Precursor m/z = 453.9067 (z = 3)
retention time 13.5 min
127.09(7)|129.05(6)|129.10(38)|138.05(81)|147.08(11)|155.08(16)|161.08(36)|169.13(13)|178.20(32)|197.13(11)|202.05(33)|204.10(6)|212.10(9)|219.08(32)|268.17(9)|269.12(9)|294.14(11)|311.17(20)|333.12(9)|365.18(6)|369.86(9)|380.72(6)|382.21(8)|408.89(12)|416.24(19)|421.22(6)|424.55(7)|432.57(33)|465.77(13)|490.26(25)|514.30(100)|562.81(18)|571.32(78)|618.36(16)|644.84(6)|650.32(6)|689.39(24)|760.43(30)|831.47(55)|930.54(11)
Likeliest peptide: AM(ox)NPVAAAKSKAGQ
Chance of being right: 99%
Formula: C56H98N18O19S | Calculated mass: 1358.6976 Da | Matched intensity: 67% | Taxon: Physcomitrium patens | Precursor neutral mass: 1358.698 Da
Annotated peaks:
147.08: y1
155.08: b2-CH4SO
169.13: PV-CO internal
197.13: PV internal
204.10: y2
212.10: NP internal
219.08: b2
268.17: PVA internal
269.12: b3-CH4SO
311.17: NPV internal
333.12: b3
380.72: y8++
382.21: NPVA internal
416.24: y9++
432.57: prec-CH4SO+++
465.77: y10++
490.26: y5
514.30: y11++
562.81: y12-NH3++
571.32: y12++
618.36: y6
644.84: y13++
689.39: y7
760.43: y8
831.47: y9
930.54: y10

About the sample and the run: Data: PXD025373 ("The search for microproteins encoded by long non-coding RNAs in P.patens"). organism=Physcomitrium patens. Sample conditions: material: gametophore; extract: endogenous peptides. Enzyme: none (no digestion step). The fragmentation method was HCD, and the measurements were made on Q Exactive HF.